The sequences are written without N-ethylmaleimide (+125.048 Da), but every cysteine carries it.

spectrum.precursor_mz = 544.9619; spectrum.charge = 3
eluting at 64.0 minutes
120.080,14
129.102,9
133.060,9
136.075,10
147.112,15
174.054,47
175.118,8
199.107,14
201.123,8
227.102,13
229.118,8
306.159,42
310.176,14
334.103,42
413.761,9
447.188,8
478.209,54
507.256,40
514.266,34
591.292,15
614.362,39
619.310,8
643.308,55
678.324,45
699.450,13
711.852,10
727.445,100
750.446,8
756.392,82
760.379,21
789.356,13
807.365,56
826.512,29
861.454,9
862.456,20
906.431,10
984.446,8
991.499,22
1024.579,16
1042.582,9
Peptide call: RLVSTGLVESLGDMR (high, 99%)
Modified residues: none
Chemical formula: C68H121N21O23S
Calculated monoisotopic mass: 1631.8665 Da
Precursor error: -1.6 ppm
Intensity explained: 48%
Cleavages seen: 8 of 14
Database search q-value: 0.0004
Residues the ladder does not order: R1-G6, G12-D13
Matched peaks:
175.12: y1
201.12: internal SL
229.12: internal VE
306.16: y2
413.76: b8++
478.21: y4
591.29: y5
614.36: b6
678.32: y6
699.45: a7
727.45: b7
789.36: y7-H2O
807.37: y7
826.51: b8
906.43: y8
1024.58: b10-H2O
1042.58: b10

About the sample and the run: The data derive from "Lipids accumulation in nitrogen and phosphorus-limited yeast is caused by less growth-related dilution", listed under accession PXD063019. Species in the dataset: Yarrowia lipolytica and Rhodotorula toruloides. Conditions of this sample: strain: IFO0880; material: cells; method: label-free data-dependent acquisition, Orbitrap Fusion Lumos. The digesting enzyme was trypsin. Dissociation method: HCD.